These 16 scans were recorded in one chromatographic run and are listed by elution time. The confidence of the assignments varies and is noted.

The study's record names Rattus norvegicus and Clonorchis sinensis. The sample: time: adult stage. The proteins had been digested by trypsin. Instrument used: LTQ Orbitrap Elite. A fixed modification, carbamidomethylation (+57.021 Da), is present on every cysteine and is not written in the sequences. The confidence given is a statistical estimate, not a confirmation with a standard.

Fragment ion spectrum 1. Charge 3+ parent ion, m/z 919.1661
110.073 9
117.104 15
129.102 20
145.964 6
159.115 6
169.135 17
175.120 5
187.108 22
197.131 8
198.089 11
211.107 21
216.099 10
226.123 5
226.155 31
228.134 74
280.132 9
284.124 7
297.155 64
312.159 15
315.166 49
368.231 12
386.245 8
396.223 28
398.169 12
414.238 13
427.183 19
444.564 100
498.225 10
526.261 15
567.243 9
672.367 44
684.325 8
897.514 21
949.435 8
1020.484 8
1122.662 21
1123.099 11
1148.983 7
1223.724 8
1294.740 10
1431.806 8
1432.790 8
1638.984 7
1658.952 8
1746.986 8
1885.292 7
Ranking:
- VQSVVPVDDASVQHATPKPKPGENKK [very likely]
Marked peaks: 672.37 y6, 897.51 y8, 1122.66 y10, 1294.74 y12, 1431.81 y13, 228.13 b2, 315.17 b3, 414.24 b4, 129.10 y1-H2O, 211.11 b2-NH3, 297.16 b3-H2O, 396.22 b4-H2O, 187.11 internal SV, 198.09 internal QS-H2O, 216.10 internal QS, 226.16 internal PK, 284.12 internal PGE, 398.17 internal PGEN, 427.18 internal PVDD, 526.26 internal PGENK, 110.07 imm. H

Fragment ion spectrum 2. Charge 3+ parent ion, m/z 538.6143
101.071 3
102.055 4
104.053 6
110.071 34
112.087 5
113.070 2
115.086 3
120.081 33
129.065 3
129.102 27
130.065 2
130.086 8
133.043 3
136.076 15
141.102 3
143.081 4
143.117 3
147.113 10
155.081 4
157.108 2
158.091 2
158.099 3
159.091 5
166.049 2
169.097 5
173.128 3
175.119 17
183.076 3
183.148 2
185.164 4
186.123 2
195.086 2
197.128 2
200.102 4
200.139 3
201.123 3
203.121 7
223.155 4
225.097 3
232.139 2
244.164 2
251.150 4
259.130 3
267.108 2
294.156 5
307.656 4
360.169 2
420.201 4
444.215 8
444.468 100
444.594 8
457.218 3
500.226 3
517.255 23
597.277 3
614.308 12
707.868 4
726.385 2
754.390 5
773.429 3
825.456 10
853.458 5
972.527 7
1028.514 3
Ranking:
- AQETRPAVFPPGMGR [near certain]
Marked peaks: 175.12 y1, 232.14 y2, 420.20 y4, 517.26 y5, 259.13 y5++, 614.31 y6, 307.66 y6++, 1028.51 y10, 707.87 y13++, 200.10 b2, 754.39 b7, 853.46 b8, 157.11 y1-H2O, 158.09 y1-NH3, 500.23 y5-NH3, 597.28 y6-NH3, 183.08 b2-NH3, 726.39 a7, 825.46 a8, 101.07 imm. Q, 102.06 imm. E, 104.05 imm. M, 112.09 imm. R-NH3, 120.08 imm. F

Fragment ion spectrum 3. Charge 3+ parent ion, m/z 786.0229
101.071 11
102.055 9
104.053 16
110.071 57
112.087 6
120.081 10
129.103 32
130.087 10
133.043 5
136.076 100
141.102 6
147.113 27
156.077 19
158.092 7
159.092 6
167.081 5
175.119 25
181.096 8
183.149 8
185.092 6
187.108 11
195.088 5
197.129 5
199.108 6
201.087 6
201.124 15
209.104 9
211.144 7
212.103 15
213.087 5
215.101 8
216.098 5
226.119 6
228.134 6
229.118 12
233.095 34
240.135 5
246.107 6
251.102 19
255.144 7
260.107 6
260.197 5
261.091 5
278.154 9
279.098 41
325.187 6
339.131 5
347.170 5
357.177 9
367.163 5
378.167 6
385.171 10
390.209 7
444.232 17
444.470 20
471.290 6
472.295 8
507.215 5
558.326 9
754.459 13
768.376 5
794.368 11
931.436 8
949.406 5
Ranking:
- YDVEMQSGTVTDVHGTQTEMK [very likely]
Marked peaks: 147.11 y1, 278.15 y2, 794.37 y7, 931.44 y8, 279.10 b2, 378.17 b3, 507.22 b4, 129.10 y1-H2O, 130.09 y1-NH3, 261.09 b2-H2O, 251.10 a2, 246.11 internal SGT, 101.07 imm. Q, 102.06 imm. E, 104.05 imm. M, 110.07 imm. H, 136.08 imm. Y

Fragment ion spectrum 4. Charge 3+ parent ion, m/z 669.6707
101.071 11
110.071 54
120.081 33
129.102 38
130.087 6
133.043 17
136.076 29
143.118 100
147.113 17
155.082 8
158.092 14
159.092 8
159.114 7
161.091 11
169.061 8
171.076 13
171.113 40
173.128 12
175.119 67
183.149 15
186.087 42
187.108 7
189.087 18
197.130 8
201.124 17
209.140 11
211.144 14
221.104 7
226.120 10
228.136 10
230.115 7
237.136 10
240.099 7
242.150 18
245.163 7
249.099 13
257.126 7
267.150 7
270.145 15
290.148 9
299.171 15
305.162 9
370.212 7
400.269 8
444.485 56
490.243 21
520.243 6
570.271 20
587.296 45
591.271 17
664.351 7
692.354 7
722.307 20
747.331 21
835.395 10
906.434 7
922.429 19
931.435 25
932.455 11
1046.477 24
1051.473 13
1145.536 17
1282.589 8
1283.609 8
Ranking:
- AVGQLQQHVDAICPPSMR [near certain]
Marked peaks: 175.12 y1, 490.24 y4, 587.30 y5, 747.33 y6, 931.44 y8, 1046.48 y9, 1145.54 y10, 1282.59 y11, 171.11 b2, 228.14 b3, 158.09 y1-NH3, 570.27 y5-NH3, 143.12 a2, 186.09 internal GQ, 209.14 internal HV-CO, 237.14 internal HV, 242.15 internal QL, 257.13 internal QQ, 299.17 internal GQL, 101.07 imm. Q, 110.07 imm. H, 133.04 imm. C(cam)

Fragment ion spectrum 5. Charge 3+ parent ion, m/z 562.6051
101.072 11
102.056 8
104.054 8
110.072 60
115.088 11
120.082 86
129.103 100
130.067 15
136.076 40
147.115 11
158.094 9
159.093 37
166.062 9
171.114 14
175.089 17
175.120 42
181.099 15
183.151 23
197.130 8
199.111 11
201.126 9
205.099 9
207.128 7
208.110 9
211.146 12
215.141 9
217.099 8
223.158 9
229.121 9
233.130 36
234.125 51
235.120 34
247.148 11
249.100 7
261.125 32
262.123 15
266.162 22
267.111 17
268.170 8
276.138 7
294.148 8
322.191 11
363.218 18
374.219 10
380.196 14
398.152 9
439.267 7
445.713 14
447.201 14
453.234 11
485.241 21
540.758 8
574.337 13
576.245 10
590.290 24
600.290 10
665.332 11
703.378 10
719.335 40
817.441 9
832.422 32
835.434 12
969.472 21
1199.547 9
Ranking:
- NFQPTEHLEHMFR [near certain]
Marked peaks: 175.12 y1, 322.19 y2, 453.23 y3, 590.29 y4, 719.34 y5, 832.42 y6, 969.47 y7, 485.24 y7++, 1199.55 y9, 600.29 y9++, 262.12 b2, 158.09 y1-NH3, 540.76 y8-H2O++, 234.13 a2, 380.20 internal EHL, 398.15 internal EHM, 101.07 imm. Q, 102.06 imm. E, 104.05 imm. M, 110.07 imm. H, 120.08 imm. F

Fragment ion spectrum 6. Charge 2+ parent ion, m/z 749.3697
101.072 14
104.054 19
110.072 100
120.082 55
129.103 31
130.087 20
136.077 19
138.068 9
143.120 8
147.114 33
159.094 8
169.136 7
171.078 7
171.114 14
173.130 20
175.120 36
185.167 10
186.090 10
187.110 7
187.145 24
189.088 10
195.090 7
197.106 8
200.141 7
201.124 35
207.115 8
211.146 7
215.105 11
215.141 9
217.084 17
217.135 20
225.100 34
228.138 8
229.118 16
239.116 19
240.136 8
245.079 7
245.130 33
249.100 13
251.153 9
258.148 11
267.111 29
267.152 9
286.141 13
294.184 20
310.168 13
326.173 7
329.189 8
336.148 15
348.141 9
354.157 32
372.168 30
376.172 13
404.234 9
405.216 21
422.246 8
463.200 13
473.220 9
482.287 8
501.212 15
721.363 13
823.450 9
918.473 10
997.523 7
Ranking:
- FSHEPFMSLQFK [very likely]
Marked peaks: 147.11 y1, 294.18 y2, 422.25 y3, 997.52 y8, 372.17 b3, 501.21 b4, 129.10 y1-H2O, 130.09 y1-NH3, 404.23 y3-H2O, 405.22 y3-NH3, 354.16 b3-H2O, 207.12 a2, 473.22 a4, 376.17 internal PFM, 463.20 internal PFMS, 101.07 imm. Q, 104.05 imm. M, 110.07 imm. H, 120.08 imm. F

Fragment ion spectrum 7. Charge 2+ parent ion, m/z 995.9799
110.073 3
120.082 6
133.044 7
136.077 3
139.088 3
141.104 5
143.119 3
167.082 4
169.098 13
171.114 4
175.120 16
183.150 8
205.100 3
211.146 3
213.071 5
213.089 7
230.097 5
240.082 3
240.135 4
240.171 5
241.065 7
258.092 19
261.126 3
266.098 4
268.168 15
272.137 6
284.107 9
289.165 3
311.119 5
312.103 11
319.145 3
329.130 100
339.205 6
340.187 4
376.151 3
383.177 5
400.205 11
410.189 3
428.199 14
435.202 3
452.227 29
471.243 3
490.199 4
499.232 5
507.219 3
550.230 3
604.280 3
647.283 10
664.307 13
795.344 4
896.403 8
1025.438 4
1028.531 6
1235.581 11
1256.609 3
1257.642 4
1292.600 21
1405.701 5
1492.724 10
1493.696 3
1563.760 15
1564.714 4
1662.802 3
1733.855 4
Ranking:
- CPAVASLGPIETMPDYNR [near certain]
Marked peaks: 175.12 y1, 289.17 y2, 452.23 y3, 664.31 y5, 795.34 y6, 896.40 y7, 1025.44 y8, 1235.58 y10, 1292.60 y11, 1405.70 y12, 1492.72 y13, 1563.76 y14, 1662.80 y15, 1733.86 y16, 258.09 b2, 329.13 b3, 428.20 b4, 499.23 b5, 272.14 y2-NH3, 435.20 y3-NH3, 550.23 y4-NH3, 647.28 y5-NH3, 240.08 b2-H2O, 311.12 b3-H2O, 410.19 b4-H2O, 133.04 a1, 230.10 a2, 400.21 a4, 471.24 a5, 141.10 internal PA-CO, 143.12 internal AV-CO, 169.10 internal PA, 171.11 internal AV, 183.15 internal PI-CO, 211.15 internal PI, 213.09 internal PD, 268.17 internal PAV, 339.21 internal PAVA, 340.19 internal PIE, 376.15 internal PDY, 490.20 internal PDYN, 136.08 imm. Y

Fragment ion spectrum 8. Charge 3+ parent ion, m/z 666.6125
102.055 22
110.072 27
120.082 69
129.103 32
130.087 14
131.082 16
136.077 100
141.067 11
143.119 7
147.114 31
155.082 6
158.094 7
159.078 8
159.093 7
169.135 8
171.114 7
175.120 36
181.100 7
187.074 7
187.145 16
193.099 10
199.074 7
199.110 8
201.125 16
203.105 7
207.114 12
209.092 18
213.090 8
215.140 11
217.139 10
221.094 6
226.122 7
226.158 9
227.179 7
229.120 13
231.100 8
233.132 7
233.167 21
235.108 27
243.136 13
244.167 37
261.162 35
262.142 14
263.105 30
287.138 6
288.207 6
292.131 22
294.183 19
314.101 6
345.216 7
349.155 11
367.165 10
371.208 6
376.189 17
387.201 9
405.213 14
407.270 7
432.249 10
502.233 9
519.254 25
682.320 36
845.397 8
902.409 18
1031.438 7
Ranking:
- FDLMDDTEEGYYNTER [near certain]
Marked peaks: 175.12 y1, 405.21 y3, 519.25 y4, 682.32 y5, 902.41 y7, 1031.44 y8, 263.11 b2, 376.19 b3, 158.09 y1-NH3, 287.14 y2-NH3, 387.20 y3-H2O, 502.23 y4-NH3, 235.11 a2, 159.08 internal EG-CO, 187.07 internal EG, 193.10 internal GY-CO, 201.13 internal DL-CO, 203.11 internal TE-CO, 213.09 internal TE-H2O, 221.09 internal GY, 229.12 internal DL, 231.10 internal TE, 102.06 imm. E, 120.08 imm. F, 136.08 imm. Y

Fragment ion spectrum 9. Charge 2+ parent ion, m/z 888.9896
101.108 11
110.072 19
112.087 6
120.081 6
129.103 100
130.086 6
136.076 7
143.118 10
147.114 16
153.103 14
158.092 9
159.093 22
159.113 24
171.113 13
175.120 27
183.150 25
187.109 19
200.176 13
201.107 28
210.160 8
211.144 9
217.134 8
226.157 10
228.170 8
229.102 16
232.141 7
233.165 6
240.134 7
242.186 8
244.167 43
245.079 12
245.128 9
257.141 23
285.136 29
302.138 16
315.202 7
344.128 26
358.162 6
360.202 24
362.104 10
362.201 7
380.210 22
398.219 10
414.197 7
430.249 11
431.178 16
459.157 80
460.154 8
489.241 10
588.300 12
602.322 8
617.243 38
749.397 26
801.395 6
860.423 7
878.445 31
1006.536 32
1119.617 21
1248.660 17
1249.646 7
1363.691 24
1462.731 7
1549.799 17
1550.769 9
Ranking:
- KVSVDELKEFLEQGR [near certain]
Marked peaks: 175.12 y1, 232.14 y2, 360.20 y3, 489.24 y4, 602.32 y5, 749.40 y6, 878.45 y7, 1006.54 y8, 1119.62 y9, 1248.66 y10, 1363.69 y11, 1462.73 y12, 1549.80 y13, 228.17 b2, 315.20 b3, 158.09 y1-NH3, 860.42 y7-H2O, 210.16 b2-H2O, 211.14 b2-NH3, 101.11 a1, 200.18 a2, 302.14 internal SVD, 358.16 internal DEL, 431.18 internal SVDE, 112.09 imm. R-NH3, 120.08 imm. F

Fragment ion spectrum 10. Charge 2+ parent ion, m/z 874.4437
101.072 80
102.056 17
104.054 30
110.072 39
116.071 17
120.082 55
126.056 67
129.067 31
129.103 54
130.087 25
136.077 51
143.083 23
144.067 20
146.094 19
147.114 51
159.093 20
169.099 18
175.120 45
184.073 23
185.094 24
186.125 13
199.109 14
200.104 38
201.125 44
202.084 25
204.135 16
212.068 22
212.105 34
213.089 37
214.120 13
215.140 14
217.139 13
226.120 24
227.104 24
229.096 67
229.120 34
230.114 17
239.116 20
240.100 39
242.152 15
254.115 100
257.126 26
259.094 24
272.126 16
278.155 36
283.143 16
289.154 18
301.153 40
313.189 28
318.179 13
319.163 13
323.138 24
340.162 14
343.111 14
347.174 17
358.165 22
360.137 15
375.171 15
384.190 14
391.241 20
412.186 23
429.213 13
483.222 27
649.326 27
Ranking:
- [Acetyl]-TQQTAQSNVVEELMK [very likely]
Marked peaks: 147.11 y1, 278.16 y2, 391.24 y3, 649.33 y5, 144.07 b1, 272.13 b2, 129.10 y1-H2O, 130.09 y1-NH3, 254.12 b2-H2O, 483.22 b4-H2O, 116.07 a1, 283.14 internal QTA-H2O, 301.15 internal QTA, 313.19 internal NVV, 358.17 internal VEE, 429.21 internal QQTA, 101.07 imm. Q, 102.06 imm. E, 104.05 imm. M

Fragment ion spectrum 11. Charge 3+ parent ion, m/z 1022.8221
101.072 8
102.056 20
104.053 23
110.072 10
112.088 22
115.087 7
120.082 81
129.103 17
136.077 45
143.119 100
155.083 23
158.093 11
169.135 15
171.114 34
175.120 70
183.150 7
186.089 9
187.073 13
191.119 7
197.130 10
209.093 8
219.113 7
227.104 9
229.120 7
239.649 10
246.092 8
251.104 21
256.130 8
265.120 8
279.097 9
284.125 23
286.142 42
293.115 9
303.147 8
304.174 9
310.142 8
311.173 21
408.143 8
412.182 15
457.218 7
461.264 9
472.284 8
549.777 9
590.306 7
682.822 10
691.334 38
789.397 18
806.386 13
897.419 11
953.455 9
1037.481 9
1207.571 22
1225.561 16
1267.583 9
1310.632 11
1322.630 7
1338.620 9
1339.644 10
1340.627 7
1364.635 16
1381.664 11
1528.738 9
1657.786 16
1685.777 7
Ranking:
- GIDYEYRPVNMFAEPGEQFSEEFRR [very likely]
Marked peaks: 175.12 y1, 239.65 y3++, 304.17 y4++, 549.78 y8++, 1381.66 y11, 691.33 y11++, 171.11 b2, 286.14 b3, 897.42 b7, 1207.57 b10, 1338.62 b11, 1685.78 b14, 158.09 y1-NH3, 461.26 y3-NH3, 590.31 y4-NH3, 806.39 y6-NH3, 953.46 y7-NH3, 1267.58 y10-NH3, 1364.64 y11-NH3, 682.82 y11-NH3++, 143.12 a2, 1310.63 a11, 1657.79 a14, 155.08 internal PG, 169.14 internal PV-CO, 187.07 internal GE, 191.12 internal FA-CO, 197.13 internal PV, 209.09 internal EP-H2O, 219.11 internal FA, 227.10 internal EP, 229.12 internal ID, 246.09 internal NM, 251.10 internal DY-CO, 265.12 internal YE-CO, 279.10 internal DY, 284.13 internal EPG, 293.12 internal YE, 311.17 internal PVN, 408.14 internal DYE, 412.18 internal PGEQ, 101.07 imm. Q, 102.06 imm. E, 104.05 imm. M, 112.09 imm. R-NH3, 120.08 imm. F, 136.08 imm. Y

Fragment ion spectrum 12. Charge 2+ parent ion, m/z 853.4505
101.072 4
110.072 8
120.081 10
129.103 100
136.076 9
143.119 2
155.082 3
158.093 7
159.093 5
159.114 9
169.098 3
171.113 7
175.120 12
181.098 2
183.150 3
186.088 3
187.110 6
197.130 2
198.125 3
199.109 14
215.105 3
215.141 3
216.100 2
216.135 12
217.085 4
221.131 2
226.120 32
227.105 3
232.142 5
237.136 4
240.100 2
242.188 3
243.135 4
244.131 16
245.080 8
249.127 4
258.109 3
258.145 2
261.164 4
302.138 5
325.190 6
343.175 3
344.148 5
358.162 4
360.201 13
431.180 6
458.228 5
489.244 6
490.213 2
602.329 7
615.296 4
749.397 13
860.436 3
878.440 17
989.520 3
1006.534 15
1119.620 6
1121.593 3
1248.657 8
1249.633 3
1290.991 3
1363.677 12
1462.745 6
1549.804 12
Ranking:
- VGSDVELRCVYPRR [likely]
- VGSVDELRCVYPRR [long shot]
The order of two neighbouring residues is in doubt.
Marked peaks (top candidate): 175.12 y1, 1006.53 y7, 1119.62 y8, 1248.66 y9, 1462.75 y11, 1549.80 y12, 244.13 b3, 458.23 b5, 158.09 y1-NH3, 989.52 y7-NH3, 226.12 b3-H2O, 129.10 a2, 216.14 a3, 187.11 internal DV-CO, 215.11 internal DV, 215.14 internal EL-CO, 243.14 internal EL, 302.14 internal SDV, 344.15 internal DVE, 431.18 internal SDVE, 136.08 imm. Y

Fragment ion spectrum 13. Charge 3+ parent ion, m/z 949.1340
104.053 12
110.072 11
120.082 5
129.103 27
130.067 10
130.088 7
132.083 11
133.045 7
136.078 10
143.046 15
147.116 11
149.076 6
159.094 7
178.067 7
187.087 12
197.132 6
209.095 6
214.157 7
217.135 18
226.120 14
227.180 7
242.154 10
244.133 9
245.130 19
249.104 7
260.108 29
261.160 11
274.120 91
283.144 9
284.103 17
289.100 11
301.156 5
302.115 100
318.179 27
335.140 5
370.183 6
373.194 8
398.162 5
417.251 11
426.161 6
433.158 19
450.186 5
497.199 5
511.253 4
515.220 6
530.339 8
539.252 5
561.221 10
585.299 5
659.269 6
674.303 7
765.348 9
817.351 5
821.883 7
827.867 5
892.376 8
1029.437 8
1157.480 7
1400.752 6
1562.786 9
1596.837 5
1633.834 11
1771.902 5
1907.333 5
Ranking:
- DWMQLLCQHAYCERPDVILVGNK [near certain]
Marked peaks: 147.12 y1, 261.16 y2, 318.18 y3, 417.25 y4, 530.34 y5, 1562.79 y13, 1633.83 y14, 302.12 b2, 433.16 b3, 561.22 b4, 674.30 b5, 129.10 y1-H2O, 130.09 y1-NH3, 244.13 y2-NH3, 301.16 y3-NH3, 284.10 b2-H2O, 274.12 a2, 214.16 internal QL-CO, 227.18 internal LL, 242.15 internal QL, 260.11 internal MQ, 289.10 internal CQ, 373.19 internal MQL, 426.16 internal CQH, 497.20 internal CQHA, 104.05 imm. M, 110.07 imm. H, 133.05 imm. C(cam), 136.08 imm. Y, 159.09 imm. W

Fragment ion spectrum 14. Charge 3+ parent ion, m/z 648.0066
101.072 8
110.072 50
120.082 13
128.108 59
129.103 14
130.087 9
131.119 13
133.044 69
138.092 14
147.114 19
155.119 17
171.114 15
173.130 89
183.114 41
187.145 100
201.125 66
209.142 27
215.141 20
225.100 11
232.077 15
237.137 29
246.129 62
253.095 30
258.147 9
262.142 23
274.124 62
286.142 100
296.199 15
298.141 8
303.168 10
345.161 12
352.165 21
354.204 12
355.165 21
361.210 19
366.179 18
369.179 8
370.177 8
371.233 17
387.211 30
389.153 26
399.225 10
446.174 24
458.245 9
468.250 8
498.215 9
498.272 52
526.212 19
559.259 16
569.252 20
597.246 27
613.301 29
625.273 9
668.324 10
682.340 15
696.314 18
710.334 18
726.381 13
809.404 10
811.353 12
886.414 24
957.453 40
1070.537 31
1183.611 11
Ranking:
- VTLGDLCLLACLDHVDK [near certain]
Marked peaks: 147.11 y1, 262.14 y2, 361.21 y3, 498.27 y4, 613.30 y5, 726.38 y6, 886.41 y7, 957.45 y8, 1070.54 y9, 1183.61 y10, 201.13 b2, 371.23 b4, 129.10 y1-H2O, 130.09 y1-NH3, 183.11 b2-H2O, 296.20 b3-H2O, 468.25 b5-H2O, 173.13 a2, 286.14 internal LGD, 345.16 internal LAC, 352.17 internal DHV, 366.18 internal LDH, 387.21 internal LCL, 389.15 internal DLC, 399.23 internal LGDL, 446.17 internal GDLC, 458.25 internal CLLA, 526.21 internal CLDH, 110.07 imm. H, 133.04 imm. C(cam)

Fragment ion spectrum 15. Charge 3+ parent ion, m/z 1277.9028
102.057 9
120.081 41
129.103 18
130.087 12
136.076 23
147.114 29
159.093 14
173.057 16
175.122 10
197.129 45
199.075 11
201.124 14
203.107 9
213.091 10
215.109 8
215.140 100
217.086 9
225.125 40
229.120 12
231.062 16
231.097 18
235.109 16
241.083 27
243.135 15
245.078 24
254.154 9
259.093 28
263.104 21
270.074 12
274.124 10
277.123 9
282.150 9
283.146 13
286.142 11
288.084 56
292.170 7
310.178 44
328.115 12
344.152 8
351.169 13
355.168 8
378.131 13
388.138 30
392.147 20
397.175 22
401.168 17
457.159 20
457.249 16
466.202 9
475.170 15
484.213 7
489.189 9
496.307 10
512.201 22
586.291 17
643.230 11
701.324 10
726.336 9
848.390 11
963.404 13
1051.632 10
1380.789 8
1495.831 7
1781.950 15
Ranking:
- ELGDDLTEEEIDDMIRDTDTDGSGFVDFDEFYK [very likely]
Marked peaks: 147.11 y1, 310.18 y2, 457.25 y3, 586.29 y4, 701.32 y5, 351.17 y5++, 848.39 y6, 963.40 y7, 243.14 b2, 129.10 y1-H2O, 130.09 y1-NH3, 292.17 y2-H2O, 225.13 b2-H2O, 282.15 b3-H2O, 397.18 b4-H2O, 512.20 b5-H2O, 726.34 b7-H2O, 102.06 a1, 215.14 a2, 286.14 internal LGD, 288.08 internal GDD, 378.13 internal DFD, 388.14 internal EEE, 392.15 internal FDE, 401.17 internal LGDD, 489.19 internal TEEE, 120.08 imm. F, 136.08 imm. Y

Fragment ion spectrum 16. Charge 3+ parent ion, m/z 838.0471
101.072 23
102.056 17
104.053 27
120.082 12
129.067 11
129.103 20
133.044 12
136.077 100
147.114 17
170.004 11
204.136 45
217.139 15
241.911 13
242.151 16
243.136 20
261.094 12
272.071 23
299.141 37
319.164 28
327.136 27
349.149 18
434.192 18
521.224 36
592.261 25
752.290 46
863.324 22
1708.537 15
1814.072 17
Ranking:
- YYGQTFADSILEMLQCASDDGK [very likely]
Marked peaks: 147.11 y1, 204.14 y2, 319.16 y3, 434.19 y4, 521.22 y5, 592.26 y6, 752.29 y7, 327.14 b2, 129.10 y1-H2O, 863.32 y8-NH3, 299.14 a2, 242.15 internal LQ, 243.14 internal LE, 261.09 internal EM, 101.07 imm. Q, 102.06 imm. E, 104.05 imm. M, 120.08 imm. F, 133.04 imm. C(cam), 136.08 imm. Y